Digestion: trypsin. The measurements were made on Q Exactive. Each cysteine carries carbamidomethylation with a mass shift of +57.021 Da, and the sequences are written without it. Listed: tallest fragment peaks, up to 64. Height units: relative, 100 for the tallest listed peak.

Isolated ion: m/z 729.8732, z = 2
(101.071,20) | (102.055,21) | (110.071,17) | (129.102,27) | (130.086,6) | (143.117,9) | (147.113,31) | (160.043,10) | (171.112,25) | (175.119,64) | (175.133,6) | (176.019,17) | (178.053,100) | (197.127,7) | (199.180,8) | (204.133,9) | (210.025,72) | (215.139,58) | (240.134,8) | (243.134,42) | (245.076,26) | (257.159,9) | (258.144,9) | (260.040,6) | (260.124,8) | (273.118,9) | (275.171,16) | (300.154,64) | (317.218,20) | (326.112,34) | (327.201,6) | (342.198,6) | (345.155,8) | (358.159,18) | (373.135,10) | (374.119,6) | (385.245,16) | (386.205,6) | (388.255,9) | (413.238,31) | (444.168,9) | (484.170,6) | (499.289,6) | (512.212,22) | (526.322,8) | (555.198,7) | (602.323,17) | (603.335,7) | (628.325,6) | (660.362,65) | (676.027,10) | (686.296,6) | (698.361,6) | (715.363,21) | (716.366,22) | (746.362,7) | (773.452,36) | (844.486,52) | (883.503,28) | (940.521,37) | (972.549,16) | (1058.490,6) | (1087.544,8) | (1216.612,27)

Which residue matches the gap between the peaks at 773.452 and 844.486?
The peaks are 71.034 apart, matching alanine (A) with residue mass 71.037.

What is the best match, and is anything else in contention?
IEDEQALGSQLQK (confident, 99%)

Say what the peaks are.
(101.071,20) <imm Q> | (102.055,21) <imm E> | (110.071,17) <unassigned> | (129.102,27) <y1-H2O> | (130.086,6) <y1-NH3> | (143.117,9) <unassigned> | (147.113,31) <y1> | (160.043,10) <unassigned> | (171.112,25) <unassigned> | (175.119,64) <unassigned> | (175.133,6) <unassigned> | (176.019,17) <unassigned> | (178.053,100) <unassigned> | (197.127,7) <unassigned> | (199.180,8) <unassigned> | (204.133,9) <unassigned> | (210.025,72) <unassigned> | (215.139,58) <a2> | (240.134,8) <unassigned> | (243.134,42) <b2> | (245.076,26) <unassigned> | (257.159,9) <y2-H2O> | (258.144,9) <y2-NH3> | (260.040,6) <unassigned> | (260.124,8) <unassigned> | (273.118,9) <int GSQ> | (275.171,16) <y2> | (300.154,64) <unassigned> | (317.218,20) <unassigned> | (326.112,34) <unassigned> | (327.201,6) <unassigned> | (342.198,6) <unassigned> | (345.155,8) <unassigned> | (358.159,18) <b3> | (373.135,10) <int DEQ> | (374.119,6) <int EDE> | (385.245,16) <unassigned> | (386.205,6) <int LGSQ> | (388.255,9) <y3> | (413.238,31) <unassigned> | (444.168,9) <int DEQA> | (484.170,6) <unassigned> | (499.289,6) <y4-NH3> | (512.212,22) <unassigned> | (526.322,8) <unassigned> | (555.198,7) <unassigned> | (602.323,17) <unassigned> | (603.335,7) <unassigned> | (628.325,6) <unassigned> | (660.362,65) <y6> | (676.027,10) <unassigned> | (686.296,6) <b6> | (698.361,6) <unassigned> | (715.363,21) <unassigned> | (716.366,22) <unassigned> | (746.362,7) <unassigned> | (773.452,36) <y7> | (844.486,52) <y8> | (883.503,28) <unassigned> | (940.521,37) <unassigned> | (972.549,16) <y9> | (1058.490,6) <unassigned> | (1087.544,8) <unassigned> | (1216.612,27) <y11>

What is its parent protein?
Myosin-7 (MYH7, P12883, Homo sapiens), residues 1094 to 1106; number of other genes with the same peptide: 1.

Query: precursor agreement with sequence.
That is an error of -3.0 ppm, since the calculated m/z is 729.8754.